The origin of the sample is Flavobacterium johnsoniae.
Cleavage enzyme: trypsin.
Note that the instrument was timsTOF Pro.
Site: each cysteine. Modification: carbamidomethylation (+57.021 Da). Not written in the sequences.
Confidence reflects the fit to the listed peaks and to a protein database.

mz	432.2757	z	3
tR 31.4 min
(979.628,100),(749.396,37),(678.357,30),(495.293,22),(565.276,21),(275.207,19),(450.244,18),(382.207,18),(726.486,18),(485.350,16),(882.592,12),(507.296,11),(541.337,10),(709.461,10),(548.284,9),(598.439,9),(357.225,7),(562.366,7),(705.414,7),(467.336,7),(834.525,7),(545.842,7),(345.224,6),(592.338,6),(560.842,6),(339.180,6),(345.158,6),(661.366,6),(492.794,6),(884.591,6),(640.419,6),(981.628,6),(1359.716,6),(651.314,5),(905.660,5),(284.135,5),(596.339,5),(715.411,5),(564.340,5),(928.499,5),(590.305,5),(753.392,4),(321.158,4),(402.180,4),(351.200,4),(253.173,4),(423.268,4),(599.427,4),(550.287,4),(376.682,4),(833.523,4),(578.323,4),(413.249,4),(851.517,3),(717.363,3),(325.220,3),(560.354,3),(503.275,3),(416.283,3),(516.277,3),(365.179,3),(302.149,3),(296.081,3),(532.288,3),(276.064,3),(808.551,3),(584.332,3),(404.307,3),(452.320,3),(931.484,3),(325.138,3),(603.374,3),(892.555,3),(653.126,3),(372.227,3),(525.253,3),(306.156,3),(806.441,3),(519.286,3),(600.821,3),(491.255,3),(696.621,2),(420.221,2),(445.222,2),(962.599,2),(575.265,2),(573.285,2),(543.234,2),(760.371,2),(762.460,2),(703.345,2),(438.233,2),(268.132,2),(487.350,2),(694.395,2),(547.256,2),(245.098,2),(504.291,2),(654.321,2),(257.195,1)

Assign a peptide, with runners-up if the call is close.
ITTPGVQLPIKK
Assignment confidence: very high, 99%

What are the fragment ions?
275.207 = y2 | 485.350 = y4 | 598.439 = y5 | 726.486 = y6 | 882.592 = y8 | 979.628 = y9 | 467.336 = y4-H2O | 709.461 = y6-NH3 | 962.599 = y9-NH3 | 495.293 = int(PGVQL)